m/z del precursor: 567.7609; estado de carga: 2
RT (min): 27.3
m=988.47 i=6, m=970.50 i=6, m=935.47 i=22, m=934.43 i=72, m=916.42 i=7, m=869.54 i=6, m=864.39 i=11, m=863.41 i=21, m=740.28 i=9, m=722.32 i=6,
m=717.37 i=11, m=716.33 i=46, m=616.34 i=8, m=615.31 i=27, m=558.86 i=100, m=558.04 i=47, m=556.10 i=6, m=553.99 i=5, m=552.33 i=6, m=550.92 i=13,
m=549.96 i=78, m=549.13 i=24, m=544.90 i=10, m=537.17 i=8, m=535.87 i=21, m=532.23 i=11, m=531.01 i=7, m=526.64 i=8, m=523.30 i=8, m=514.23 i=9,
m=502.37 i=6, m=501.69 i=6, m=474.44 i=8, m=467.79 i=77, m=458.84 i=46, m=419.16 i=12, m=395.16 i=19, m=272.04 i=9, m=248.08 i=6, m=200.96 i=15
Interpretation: AEAM[+15.9949]TGYFTK
Chance of being right: 99%
PTMs: oxidation on M4 | Chemical formula: C50H75N11O17S | Error: +0.8 ppm | Intensity explained: 67% | Bonds covered: 8 of 9 | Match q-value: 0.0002 | Protein: NH(3)-dependent NAD(+) synthetase (nadE, A0A6C0UWG8) | Measured neutral mass: 1133.507 Da | Residues the ladder does not order: G6-Y7
Assignments: 200.96 b2, 248.08 y2, 272.04 b3, 395.16 y3, 419.16 b4, 458.84 y8-18^2, 467.79 y8^2, 523.30 y9-18^2, 532.23 y9^2, 558.86 precursor-18^2, 615.31 y5, 616.34 y5 iso1, 716.33 y6, 717.37 y6 iso1, 722.32 b7-18, 740.28 b7, 863.41 y7, 864.39 y7 iso1, 916.42 y8-18, 934.43 y8, 935.47 y8 iso1, 970.50 b9-18, 988.47 b9

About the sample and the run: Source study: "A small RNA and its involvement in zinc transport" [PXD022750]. Sample: Haloferax volcanii. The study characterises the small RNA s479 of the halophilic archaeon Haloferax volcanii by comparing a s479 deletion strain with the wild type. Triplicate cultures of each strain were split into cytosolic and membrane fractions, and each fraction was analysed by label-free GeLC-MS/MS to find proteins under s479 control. The sample: strain: H66; genotype: wild type; material: cells; extract: cytosolic fraction; medium: Hv-Ca medium with uracil; time: exponential phase (OD650 0.6-0.74). Proteins were digested with trypsin. The instrument in this experiment was LTQ Orbitrap Velos; ions were fragmented by CID. Fragment tolerance: 0.5 m/z.